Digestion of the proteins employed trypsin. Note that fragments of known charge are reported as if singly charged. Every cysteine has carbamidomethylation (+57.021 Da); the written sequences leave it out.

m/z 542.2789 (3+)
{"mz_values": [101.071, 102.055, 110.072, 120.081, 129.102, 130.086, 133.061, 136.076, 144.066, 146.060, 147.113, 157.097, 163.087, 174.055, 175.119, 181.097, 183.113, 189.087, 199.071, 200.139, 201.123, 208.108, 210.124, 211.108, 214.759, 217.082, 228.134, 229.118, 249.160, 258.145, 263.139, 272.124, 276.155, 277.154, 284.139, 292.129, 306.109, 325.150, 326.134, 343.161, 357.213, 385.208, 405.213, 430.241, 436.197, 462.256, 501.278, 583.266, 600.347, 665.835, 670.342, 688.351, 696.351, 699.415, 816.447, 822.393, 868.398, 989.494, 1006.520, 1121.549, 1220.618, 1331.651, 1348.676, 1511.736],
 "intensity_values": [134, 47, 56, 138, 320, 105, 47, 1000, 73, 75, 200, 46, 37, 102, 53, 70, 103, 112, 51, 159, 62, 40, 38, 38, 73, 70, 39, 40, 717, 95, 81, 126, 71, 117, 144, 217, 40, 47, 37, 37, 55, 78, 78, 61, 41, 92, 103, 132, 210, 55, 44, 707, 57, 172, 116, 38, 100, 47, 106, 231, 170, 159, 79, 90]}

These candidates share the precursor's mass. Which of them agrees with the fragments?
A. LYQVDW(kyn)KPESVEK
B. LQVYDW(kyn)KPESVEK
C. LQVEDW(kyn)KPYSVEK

Selected: A, LYQVDW(kyn)KPESVEK.

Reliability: very likely, 90%
Ion assignments: 101.071 imm. Q | 102.055 imm. E | 129.102 y1-H2O | 130.086 y1-NH3 | 136.076 imm. Y | 147.113 y1 | 189.087 internal-ES-CO | 199.071 internal-ES-H2O | 200.139 internal-QV-CO | 201.123 internal-VE-CO | 211.108 internal-VE-H2O | 217.082 internal-ES | 228.134 internal-QV | 229.118 internal-VE | 249.160 a2 | 258.145 y2-H2O | 276.155 y2 | 277.154 b2 | 292.129 internal-YQ | 306.109 internal-DW(kyn) | 343.161 internal-QVD | 357.213 y3-H2O | 405.213 b3 | 462.256 y4 | 665.835 y11-H2O++ | 670.342 y6-H2O | 688.351 y6 | 816.447 y7 | 989.494 y8-NH3 | 1006.520 y8 | 1121.549 y9 | 1220.618 y10 | 1348.676 y11 | 1511.736 y12